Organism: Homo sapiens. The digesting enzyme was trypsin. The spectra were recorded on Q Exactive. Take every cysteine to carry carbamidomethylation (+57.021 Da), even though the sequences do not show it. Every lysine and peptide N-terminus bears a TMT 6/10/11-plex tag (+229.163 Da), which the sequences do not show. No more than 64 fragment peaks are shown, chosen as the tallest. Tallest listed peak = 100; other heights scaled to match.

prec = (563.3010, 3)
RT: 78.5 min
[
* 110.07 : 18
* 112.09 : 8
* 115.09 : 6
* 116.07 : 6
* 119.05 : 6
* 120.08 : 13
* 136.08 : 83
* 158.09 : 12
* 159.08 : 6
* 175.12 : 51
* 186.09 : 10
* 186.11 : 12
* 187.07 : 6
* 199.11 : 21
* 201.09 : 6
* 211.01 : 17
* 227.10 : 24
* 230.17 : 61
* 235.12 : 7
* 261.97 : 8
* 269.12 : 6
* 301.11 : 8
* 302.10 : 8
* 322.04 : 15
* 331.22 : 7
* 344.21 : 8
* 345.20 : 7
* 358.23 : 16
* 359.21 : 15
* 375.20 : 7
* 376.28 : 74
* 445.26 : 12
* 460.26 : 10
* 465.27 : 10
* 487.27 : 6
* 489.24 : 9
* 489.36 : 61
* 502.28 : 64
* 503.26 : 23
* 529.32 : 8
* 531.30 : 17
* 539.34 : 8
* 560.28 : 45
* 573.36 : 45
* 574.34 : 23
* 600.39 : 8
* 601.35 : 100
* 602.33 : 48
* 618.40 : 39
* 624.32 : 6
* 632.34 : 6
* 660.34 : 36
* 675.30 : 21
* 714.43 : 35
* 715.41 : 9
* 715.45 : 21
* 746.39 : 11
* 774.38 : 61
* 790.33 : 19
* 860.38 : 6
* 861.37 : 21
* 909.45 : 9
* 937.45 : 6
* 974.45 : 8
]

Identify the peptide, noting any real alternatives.
NTGVILAN[Deamidated]DANAER
Certainty: 0.99

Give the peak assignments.
  175.12 y1
  375.20 y3
  489.24 y4
  560.28 y5
  675.30 y6
  790.33 y7
  861.37 y8
  974.45 y9
  344.21 b1
  445.26 b2
  502.28 b3
  601.35 b4
  714.43 b5
  158.09 y1-NH3
  573.36 a4
  301.11 internal-DAN
  302.10 internal-AN[Deamidated]D
  112.09 imm. R-NH3
  230.17 cleaved tag

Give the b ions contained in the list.
b1, b2, b3, b4 and b5.

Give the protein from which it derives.
28S rRNA (cytosine(4447)-C(5))-methyltransferase (NOP2, P46087), residues 408 to 421.